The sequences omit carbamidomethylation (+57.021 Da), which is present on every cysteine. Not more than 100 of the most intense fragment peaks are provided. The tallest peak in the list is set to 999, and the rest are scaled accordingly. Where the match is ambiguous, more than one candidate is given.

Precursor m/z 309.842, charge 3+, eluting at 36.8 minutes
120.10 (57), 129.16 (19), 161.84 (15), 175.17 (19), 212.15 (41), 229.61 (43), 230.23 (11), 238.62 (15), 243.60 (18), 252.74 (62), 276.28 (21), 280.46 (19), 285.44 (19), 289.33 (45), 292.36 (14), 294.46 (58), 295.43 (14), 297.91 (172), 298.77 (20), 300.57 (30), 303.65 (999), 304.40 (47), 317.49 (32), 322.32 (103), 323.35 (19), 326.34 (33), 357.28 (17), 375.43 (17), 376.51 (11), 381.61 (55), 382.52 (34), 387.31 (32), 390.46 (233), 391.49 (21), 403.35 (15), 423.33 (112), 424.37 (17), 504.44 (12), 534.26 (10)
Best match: FKVETFR selected as M+1, 0.85; or FPLFTFR, 0.10
Different peptides fit this precursor.
PTMs: none
Elemental formula: C44H67N11O11
Intensity explained: 23%
Stretches of unproven order: V3-E4, F6-R7
Peak annotations (top candidate):
322.32  y2
423.33  y3
326.34  y5++
390.46  y6++
276.28  b2
252.74  b4++
424.37  y3 isotope

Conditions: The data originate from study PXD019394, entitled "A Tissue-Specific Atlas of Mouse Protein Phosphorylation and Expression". Organism of origin: Mus musculus. Cleaved with trypsin. How were the spectra acquired? On LTQ Orbitrap, using CID. Fragment tolerance: 0.5 m/z.